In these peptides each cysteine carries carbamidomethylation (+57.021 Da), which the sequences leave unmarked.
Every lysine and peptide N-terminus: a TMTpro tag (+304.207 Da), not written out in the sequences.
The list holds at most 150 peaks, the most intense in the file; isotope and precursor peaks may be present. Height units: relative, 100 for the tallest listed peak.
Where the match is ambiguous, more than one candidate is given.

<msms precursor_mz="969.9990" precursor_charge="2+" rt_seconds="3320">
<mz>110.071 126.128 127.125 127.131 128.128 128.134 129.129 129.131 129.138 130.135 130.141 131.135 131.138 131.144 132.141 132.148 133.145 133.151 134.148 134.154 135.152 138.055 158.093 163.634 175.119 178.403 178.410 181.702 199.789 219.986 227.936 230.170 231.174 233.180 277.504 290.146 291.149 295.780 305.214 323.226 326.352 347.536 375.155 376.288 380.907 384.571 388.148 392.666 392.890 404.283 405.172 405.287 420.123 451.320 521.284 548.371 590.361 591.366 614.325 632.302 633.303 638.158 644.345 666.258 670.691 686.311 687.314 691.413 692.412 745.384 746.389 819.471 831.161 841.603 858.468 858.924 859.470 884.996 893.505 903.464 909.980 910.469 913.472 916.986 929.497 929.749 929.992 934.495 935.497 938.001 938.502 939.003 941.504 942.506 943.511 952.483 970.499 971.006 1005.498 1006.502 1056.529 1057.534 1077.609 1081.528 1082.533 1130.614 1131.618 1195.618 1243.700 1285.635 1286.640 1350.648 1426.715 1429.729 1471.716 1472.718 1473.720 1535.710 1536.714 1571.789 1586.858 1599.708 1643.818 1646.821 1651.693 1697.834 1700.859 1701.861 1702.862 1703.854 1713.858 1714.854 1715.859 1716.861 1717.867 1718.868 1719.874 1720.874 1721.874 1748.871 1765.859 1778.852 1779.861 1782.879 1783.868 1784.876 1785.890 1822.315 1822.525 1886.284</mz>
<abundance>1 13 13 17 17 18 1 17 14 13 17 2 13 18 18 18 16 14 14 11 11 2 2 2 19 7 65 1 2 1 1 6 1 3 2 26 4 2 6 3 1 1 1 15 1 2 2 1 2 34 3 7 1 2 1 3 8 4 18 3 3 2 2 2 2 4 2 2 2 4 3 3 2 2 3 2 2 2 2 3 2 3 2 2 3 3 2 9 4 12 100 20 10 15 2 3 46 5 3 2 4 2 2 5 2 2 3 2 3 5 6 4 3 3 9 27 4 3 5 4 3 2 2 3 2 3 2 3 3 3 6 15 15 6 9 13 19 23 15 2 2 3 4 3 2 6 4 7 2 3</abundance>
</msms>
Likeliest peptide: VWTQDM[Oxidation]ILQVDDR
Match probability: 99%
Modified residues: oxidation on M6; Elemental formula: C78[13C]7H136N20[15N]2O27S; Calculated monoisotopic mass: 1937.9842 Da; Intensity explained: 45%; Protein's organism: Homo sapiens; Neutral mass: 1937.983 Da; Stretches of unproven order: Q9-V10
Fragment assignments: y1+ +R (175.119), y2+ +D (290.146), y3+ +D (405.172), y5+ +QV (632.302), y6+ +L (745.384), y7+ +I (858.468), y8+ +M[Oxidation] (1005.498), y12+ (1535.710), b1+ +V (404.283), b2+ +W (590.361), b3+ +T (691.413), b4+ +Q (819.471), b5+ +D (934.495), b6+ +M[Oxidation] (1081.528), y1-NH3+ (158.093), y3-NH3+ (388.148), y8-CH4SO+ (941.504), y9-CH4SO+ (1056.529), y11-CH4SO+ (1285.635), y12-CH4SO+ (1471.716), b7-CH4SO+ (1130.614), b8-CH4SO+ (1243.700), a1+ (376.288), parent-CH4SO++ (938.001), whole tag (305.214), reporter ion (126.128), reporter ion (127.125), reporter ion (127.131), reporter ion (128.128), reporter ion (128.134), reporter ion (129.129), reporter ion (129.131), reporter ion (129.138), reporter ion (130.135), reporter ion (130.141), reporter ion (131.135), reporter ion (131.138), reporter ion (131.144), reporter ion (132.141), reporter ion (132.148), reporter ion (133.145), reporter ion (133.151), reporter ion (134.148), reporter ion (134.154), reporter ion (135.152), y2+ isotope (291.149), b1+ isotope (405.287), b2+ isotope (591.366), y6+ isotope (746.389), y7+ isotope (859.470), b5+ isotope (935.497), y8+ isotope (1006.502), y9-CH4SO+ isotope (1057.534), b6+ isotope (1082.533), y11-CH4SO+ isotope (1286.640)

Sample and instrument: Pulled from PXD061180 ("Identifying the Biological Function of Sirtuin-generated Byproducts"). In terms of species, the sample is from Homo sapiens. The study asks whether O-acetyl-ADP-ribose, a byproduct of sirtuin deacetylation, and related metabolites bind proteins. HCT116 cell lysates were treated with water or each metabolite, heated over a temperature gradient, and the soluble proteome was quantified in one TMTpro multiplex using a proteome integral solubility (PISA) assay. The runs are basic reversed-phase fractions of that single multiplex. The sample: strain: HCT116; material: cell lysate; extract: soluble fraction after 48-58 °C heat gradient; multiplexed treatments: water control, O-acetyl-ADP-ribose, ADP-ribose, nicotinamide, NAD, AMP (1 mM each). Peptides were generated by digestion with trypsin. These are HCD spectra acquired on Orbitrap Fusion Lumos.